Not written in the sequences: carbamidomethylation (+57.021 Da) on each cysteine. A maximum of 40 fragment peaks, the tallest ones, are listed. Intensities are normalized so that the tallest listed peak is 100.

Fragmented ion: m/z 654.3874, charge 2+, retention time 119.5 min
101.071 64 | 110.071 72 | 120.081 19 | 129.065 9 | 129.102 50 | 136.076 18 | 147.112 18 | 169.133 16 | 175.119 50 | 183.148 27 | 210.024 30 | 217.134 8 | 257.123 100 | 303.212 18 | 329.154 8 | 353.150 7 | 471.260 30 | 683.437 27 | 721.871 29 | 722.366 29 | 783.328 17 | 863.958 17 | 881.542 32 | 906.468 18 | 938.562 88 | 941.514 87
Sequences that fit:
- AGQIGPTPLQVVK [almost certain]
Theoretical neutral mass: 1306.7609 Da
Error: -0.5 ppm
From protein: L-alpha-hydroxyglutaric acid gamma-lactonase (ppgL, Q88LB4)
Location: 47-59
Observed mass: 1306.760 Da
Ion assignments:
- 257.123: b3
- 938.562: y9
- 101.071: a2
- 129.102: y1-H2O
- 881.542: y8
- 683.437: y6
- 147.112: y1
- 129.065: b2

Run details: Species sampled: Pseudomonas putida KT2440. Digestion of the proteins employed trypsin. These spectra were measured on LTQ Orbitrap XL.